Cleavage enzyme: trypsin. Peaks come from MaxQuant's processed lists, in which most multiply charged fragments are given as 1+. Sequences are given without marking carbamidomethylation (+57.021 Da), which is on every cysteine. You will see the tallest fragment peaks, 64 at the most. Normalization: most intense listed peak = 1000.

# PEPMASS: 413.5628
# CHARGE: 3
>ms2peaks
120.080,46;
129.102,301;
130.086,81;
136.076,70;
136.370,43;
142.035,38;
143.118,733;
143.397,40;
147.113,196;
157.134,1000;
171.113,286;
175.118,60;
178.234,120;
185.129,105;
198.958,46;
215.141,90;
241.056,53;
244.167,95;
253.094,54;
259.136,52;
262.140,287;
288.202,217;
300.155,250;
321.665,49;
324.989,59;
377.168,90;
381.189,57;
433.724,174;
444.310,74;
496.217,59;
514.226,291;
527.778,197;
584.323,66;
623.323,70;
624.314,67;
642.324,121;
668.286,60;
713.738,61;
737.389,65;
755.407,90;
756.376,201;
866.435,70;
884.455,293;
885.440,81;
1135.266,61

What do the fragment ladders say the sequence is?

Precursor m/z = 413.5628, charge = 3+, neutral mass = 1237.667 Da.

Take water plus a proton (19.018) as the start and read the y series from the C-terminus:
y1 147.113: +128.095 = K
y2 262.140: +115.027 = D
y3 377.168: +115.028 = D
y4 514.226: +137.058 = H
y5 642.324: +128.098 = K
y6 755.407: +113.083 = L/I
y7 884.455: +129.048 = E
Mass difference, last y ion to MH+: 354.22 = an unassigned stretch

Combined: [354.22]ELKHDDK. These steps give only the mass of each gap. Read L as L or I.

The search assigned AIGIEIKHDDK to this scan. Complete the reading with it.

354.22: AIGI, 354.227 by calculation
Whole peptide: calculated 1237.667 Da, measured 1237.667.

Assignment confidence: 99%
Matched peaks: 129.102 (y1-H2O); 130.086 (y1-NH3); 143.118 (internal-IG-CO); 147.113 (y1); 157.134 (a2); 171.113 (internal-IG); 185.129 (b2); 253.094 (internal-HD); 262.140 (y2); 300.155 (internal-GIE); 321.665 (y5^2); 377.168 (y3); 381.189 (internal-KHD); 433.724 (y7-H2O^2); 496.217 (y4-H2O); 514.226 (y4); 527.778 (y9^2); 584.323 (y10^2); 624.314 (y5-H2O); 642.324 (y5); 737.389 (y6-H2O); 755.407 (y6); 866.435 (y7-H2O); 884.455 (y7)